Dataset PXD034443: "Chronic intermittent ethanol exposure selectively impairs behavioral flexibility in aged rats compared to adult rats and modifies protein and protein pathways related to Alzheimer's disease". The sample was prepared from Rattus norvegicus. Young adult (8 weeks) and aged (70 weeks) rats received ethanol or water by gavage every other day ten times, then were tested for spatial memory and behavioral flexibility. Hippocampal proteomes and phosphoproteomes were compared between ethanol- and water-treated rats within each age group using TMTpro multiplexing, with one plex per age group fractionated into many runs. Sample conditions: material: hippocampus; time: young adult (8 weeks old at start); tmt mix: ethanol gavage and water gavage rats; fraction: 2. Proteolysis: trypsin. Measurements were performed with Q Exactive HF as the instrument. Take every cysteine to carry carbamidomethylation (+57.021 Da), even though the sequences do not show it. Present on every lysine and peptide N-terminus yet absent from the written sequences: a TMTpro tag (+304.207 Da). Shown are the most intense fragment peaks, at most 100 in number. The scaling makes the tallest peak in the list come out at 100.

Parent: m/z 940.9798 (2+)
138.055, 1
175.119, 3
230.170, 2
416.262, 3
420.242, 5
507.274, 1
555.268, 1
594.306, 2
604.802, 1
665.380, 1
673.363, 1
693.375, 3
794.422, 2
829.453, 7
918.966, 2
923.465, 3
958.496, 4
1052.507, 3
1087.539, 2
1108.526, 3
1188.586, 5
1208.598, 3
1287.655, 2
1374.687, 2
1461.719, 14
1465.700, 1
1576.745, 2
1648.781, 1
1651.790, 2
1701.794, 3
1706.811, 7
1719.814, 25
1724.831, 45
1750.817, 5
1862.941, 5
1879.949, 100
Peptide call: DSSVTEEGVQEAVAR, secure, 99%
Modifications: only the fixed ones | Formula: C71[13C]7H130N20[15N]2O31 | Monoisotopic mass: 1879.9448 Da | Intensity explained: 25% | Bond coverage: 10 of 14 | From protein: Malonyl-CoA-acyl carrier protein transacylase (Mcat, D3ZPF2) | Location: 39-53 | Precursor neutral mass: 1879.945 Da
Peaks accounted for:
1461.719  y14
829.453  y8
1188.586  y11
420.242  b1
958.496  y9
175.119  y1
416.262  y4
1052.507  b7
693.375  b4
1208.598  b9
923.465  b6
1374.687  y13
594.306  b3
1287.655  y12
1087.539  y10
794.422  b5
507.274  b2
1465.700  b11
665.380  a4
673.363  y6